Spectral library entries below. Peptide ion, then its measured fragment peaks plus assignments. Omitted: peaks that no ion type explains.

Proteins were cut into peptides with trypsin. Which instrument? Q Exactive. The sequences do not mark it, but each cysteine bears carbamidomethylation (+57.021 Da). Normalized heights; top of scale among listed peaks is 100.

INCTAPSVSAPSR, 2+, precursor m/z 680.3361
<pre>
m/z = 159.08 intensity = 4 ann = int SA
m/z = 175.12 intensity = 8 ann = y_1
m/z = 211.11 intensity = 5 ann = b_2-NH3
m/z = 228.13 intensity = 18 ann = b_2
m/z = 275.08 intensity = 6 ann = int NC
m/z = 342.18 intensity = 6 ann = y_3-NH3
m/z = 359.20 intensity = 5 ann = y_3
m/z = 388.16 intensity = 5 ann = b_3
m/z = 430.24 intensity = 5 ann = y_4
m/z = 447.17 intensity = 6 ann = int NCTA
m/z = 517.27 intensity = 12 ann = y_5
m/z = 800.43 intensity = 100 ann = y_8
m/z = 871.46 intensity = 31 ann = y_9
m/z = 972.52 intensity = 22 ann = y_10
m/z = 1132.54 intensity = 17 ann = y_11
</pre>
Conf.: 0.99

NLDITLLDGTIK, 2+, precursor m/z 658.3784
<pre>
m/z = 187.14 intensity = 4 ann = int IT-CO
m/z = 199.18 intensity = 9 ann = int LL-CO
m/z = 200.14 intensity = 100 ann = a_2
m/z = 201.12 intensity = 15 ann = int LD-CO
m/z = 211.11 intensity = 18 ann = b_2-NH3
m/z = 215.14 intensity = 7 ann = int IT
m/z = 227.17 intensity = 4 ann = int LL
m/z = 228.13 intensity = 71 ann = b_2
m/z = 229.12 intensity = 9 ann = int LD
m/z = 260.20 intensity = 8 ann = y_2
m/z = 274.10 intensity = 2 ann = int DGT
m/z = 312.15 intensity = 3 ann = int DIT-H2O
m/z = 325.15 intensity = 3 ann = b_3-H2O
m/z = 326.13 intensity = 6 ann = b_3-NH3
m/z = 330.16 intensity = 8 ann = int DIT
m/z = 343.16 intensity = 36 ann = b_3
m/z = 361.24 intensity = 2 ann = y_3
m/z = 387.19 intensity = 3 ann = int LDGT
m/z = 400.25 intensity = 3 ann = y_4-H2O
m/z = 418.26 intensity = 25 ann = y_4
m/z = 443.25 intensity = 8 ann = int LDIT
m/z = 533.29 intensity = 18 ann = y_5
m/z = 646.38 intensity = 27 ann = y_6
m/z = 759.46 intensity = 22 ann = y_7
m/z = 842.49 intensity = 3 ann = y_8-H2O
m/z = 860.50 intensity = 48 ann = y_8
m/z = 973.58 intensity = 18 ann = y_9
m/z = 1070.60 intensity = 8 ann = y_10-H2O
m/z = 1088.61 intensity = 46 ann = y_10
</pre>
Conf.: 0.99

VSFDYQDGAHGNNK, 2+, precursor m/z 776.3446
<pre>
m/z = 159.11 intensity = 68 ann = a_2
m/z = 169.10 intensity = 12 ann = b_2-H2O
m/z = 187.11 intensity = 82 ann = b_2
m/z = 207.11 intensity = 71 ann = int SF-CO
m/z = 235.11 intensity = 37 ann = int SF
m/z = 251.10 intensity = 34 ann = int DY-CO
m/z = 261.16 intensity = 30 ann = y_2
m/z = 263.10 intensity = 34 ann = int FD
m/z = 279.10 intensity = 13 ann = int DY
m/z = 292.13 intensity = 10 ann = int YQ
m/z = 316.16 intensity = 30 ann = b_3-H2O
m/z = 350.14 intensity = 100 ann = int SFD
m/z = 375.20 intensity = 11 ann = y_3
m/z = 407.16 intensity = 13 ann = int DYQ
m/z = 432.22 intensity = 84 ann = y_4
m/z = 449.20 intensity = 46 ann = b_4
m/z = 513.20 intensity = 16 ann = int SFDY
m/z = 552.25 intensity = 42 ann = y_10++
m/z = 569.28 intensity = 50 ann = y_5
m/z = 640.32 intensity = 14 ann = y_6
m/z = 683.29 intensity = 15 ann = y_12++
m/z = 697.34 intensity = 89 ann = y_7
m/z = 726.81 intensity = 41 ann = y_13++
m/z = 794.35 intensity = 11 ann = y_8-H2O
m/z = 812.36 intensity = 95 ann = y_8
m/z = 922.41 intensity = 28 ann = y_9-H2O
m/z = 923.40 intensity = 69 ann = y_9-NH3
m/z = 940.42 intensity = 48 ann = y_9
m/z = 1086.46 intensity = 12 ann = y_10-NH3
m/z = 1103.48 intensity = 78 ann = y_10
m/z = 1218.52 intensity = 85 ann = y_11
m/z = 1365.59 intensity = 12 ann = y_12
</pre>
Conf.: 0.99

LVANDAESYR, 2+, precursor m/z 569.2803
<pre>
m/z = 158.09 intensity = 2 ann = y_1-NH3
m/z = 171.11 intensity = 2 ann = int VA
m/z = 175.12 intensity = 17 ann = y_1
m/z = 185.17 intensity = 81 ann = a_2
m/z = 186.09 intensity = 3 ann = int AN
m/z = 202.08 intensity = 2 ann = int ND-CO
m/z = 213.16 intensity = 32 ann = b_2
m/z = 230.08 intensity = 2 ann = int ND
m/z = 284.20 intensity = 2 ann = b_3
m/z = 301.11 intensity = 3 ann = int AND
m/z = 338.18 intensity = 2 ann = y_2
m/z = 408.19 intensity = 3 ann = y_3-NH3
m/z = 425.21 intensity = 15 ann = y_3
m/z = 536.25 intensity = 2 ann = y_4-H2O
m/z = 554.26 intensity = 10 ann = y_4
m/z = 584.31 intensity = 7 ann = b_6
m/z = 625.30 intensity = 32 ann = y_5
m/z = 740.32 intensity = 21 ann = y_6
m/z = 837.34 intensity = 2 ann = y_7-NH3
m/z = 838.34 intensity = 2 ann = y_7-NH3 isotope
m/z = 854.36 intensity = 27 ann = y_7
m/z = 908.38 intensity = 6 ann = y_8-NH3
m/z = 925.40 intensity = 100 ann = y_8
m/z = 1024.47 intensity = 9 ann = y_9
</pre>
Conf.: 0.99

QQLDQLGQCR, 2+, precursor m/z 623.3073
<pre>
m/z = 158.09 intensity = 11 ann = y_1-NH3
m/z = 175.12 intensity = 24 ann = y_1
m/z = 214.16 intensity = 5 ann = int QL-CO
m/z = 229.12 intensity = 9 ann = int LD
m/z = 239.11 intensity = 32 ann = b_2-H2O
m/z = 240.10 intensity = 44 ann = b_2-NH3
m/z = 242.15 intensity = 16 ann = int QL
m/z = 244.09 intensity = 6 ann = int DQ
m/z = 257.13 intensity = 20 ann = b_2
m/z = 318.12 intensity = 12 ann = y_2-NH3
m/z = 335.15 intensity = 17 ann = y_2
m/z = 352.20 intensity = 6 ann = b_3-H2O
m/z = 353.18 intensity = 24 ann = b_3-NH3
m/z = 463.21 intensity = 11 ann = y_3
m/z = 467.22 intensity = 16 ann = b_4-H2O
m/z = 468.21 intensity = 13 ann = b_4-NH3
m/z = 520.23 intensity = 100 ann = y_4
m/z = 614.30 intensity = 52 ann = parent-H2O++
m/z = 633.31 intensity = 38 ann = y_5
m/z = 709.35 intensity = 11 ann = b_6-NH3
m/z = 744.35 intensity = 19 ann = y_6-NH3
m/z = 761.37 intensity = 47 ann = y_6
m/z = 859.37 intensity = 5 ann = y_7-NH3
m/z = 876.40 intensity = 51 ann = y_7
m/z = 989.48 intensity = 69 ann = y_8
</pre>
Conf.: 0.90

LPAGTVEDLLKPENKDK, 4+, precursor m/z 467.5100
<pre>
m/z = 169.10 intensity = 16 ann = int PA
m/z = 173.13 intensity = 7 ann = int TV-CO
m/z = 183.11 intensity = 7 ann = int TV-H2O
m/z = 183.15 intensity = 11 ann = a_2
m/z = 201.12 intensity = 34 ann = int TV
m/z = 211.14 intensity = 9 ann = b_2
m/z = 226.12 intensity = 29 ann = int PAG
m/z = 227.06 intensity = 6 ann = int ED-H2O
m/z = 227.10 intensity = 6 ann = int PE
m/z = 229.12 intensity = 26 ann = int VE
m/z = 242.18 intensity = 17 ann = int LK
m/z = 243.14 intensity = 7 ann = int NK
m/z = 244.13 intensity = 7 ann = y_6+++
m/z = 245.07 intensity = 12 ann = int ED
m/z = 262.14 intensity = 16 ann = y_2
m/z = 327.16 intensity = 26 ann = int PAGT
m/z = 339.20 intensity = 6 ann = b_4
m/z = 365.69 intensity = 7 ann = y_6++
m/z = 412.25 intensity = 8 ann = a_5
m/z = 422.24 intensity = 20 ann = b_5-H2O
m/z = 426.23 intensity = 16 ann = int PAGTV
m/z = 429.74 intensity = 6 ann = y_7++
m/z = 440.25 intensity = 25 ann = b_5
m/z = 469.24 intensity = 15 ann = int KPEN
m/z = 486.27 intensity = 8 ann = y_8++
m/z = 504.27 intensity = 11 ann = y_4
m/z = 511.32 intensity = 8 ann = a_6
m/z = 521.31 intensity = 11 ann = b_6-H2O
m/z = 539.32 intensity = 11 ann = b_6
m/z = 542.82 intensity = 7 ann = y_9++
m/z = 584.26 intensity = 13 ann = int PENKD
m/z = 600.33 intensity = 16 ann = y_10++
m/z = 664.85 intensity = 7 ann = y_11++
m/z = 665.35 intensity = 8 ann = y_11++ isotope
m/z = 673.37 intensity = 7 ann = b_13-H2O++
m/z = 712.36 intensity = 14 ann = y_6-H2O
m/z = 713.35 intensity = 8 ann = y_6-NH3
m/z = 730.37 intensity = 100 ann = y_6
m/z = 858.46 intensity = 21 ann = y_7
m/z = 971.55 intensity = 8 ann = y_8
</pre>
Conf.: 0.99